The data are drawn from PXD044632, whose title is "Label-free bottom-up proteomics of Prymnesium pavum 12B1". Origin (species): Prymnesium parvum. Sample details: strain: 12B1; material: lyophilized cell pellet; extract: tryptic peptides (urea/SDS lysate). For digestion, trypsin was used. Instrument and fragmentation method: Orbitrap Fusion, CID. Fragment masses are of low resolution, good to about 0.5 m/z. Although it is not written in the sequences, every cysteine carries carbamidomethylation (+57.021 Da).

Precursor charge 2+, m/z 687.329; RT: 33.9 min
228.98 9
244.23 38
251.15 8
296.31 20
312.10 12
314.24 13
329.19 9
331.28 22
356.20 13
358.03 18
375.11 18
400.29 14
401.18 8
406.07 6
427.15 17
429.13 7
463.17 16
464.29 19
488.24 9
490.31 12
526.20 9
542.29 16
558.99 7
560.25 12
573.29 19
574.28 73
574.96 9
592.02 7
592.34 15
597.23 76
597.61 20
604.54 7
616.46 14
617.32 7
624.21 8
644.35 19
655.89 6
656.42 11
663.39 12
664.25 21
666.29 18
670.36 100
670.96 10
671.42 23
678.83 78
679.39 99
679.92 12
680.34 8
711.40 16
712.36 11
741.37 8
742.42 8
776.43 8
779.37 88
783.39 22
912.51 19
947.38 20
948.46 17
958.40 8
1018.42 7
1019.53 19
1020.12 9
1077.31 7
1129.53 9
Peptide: AAAAAAGGGLAEGCAR
Match confidence: 99%
Mods: only the fixed ones | Matched intensity: 17% | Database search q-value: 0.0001 | Order taken from the database: C14-R16
Fragment annotation: {"356.20": "b5", "406.07": "y3", "427.15": "b6", "463.17": "y4", "574.28": "y5-H2O", "592.34": "y5", "616.46": "y14^2+", "663.39": "y6", "711.40": "b10", "776.43": "y7", "947.38": "y10", "1018.42": "y11"}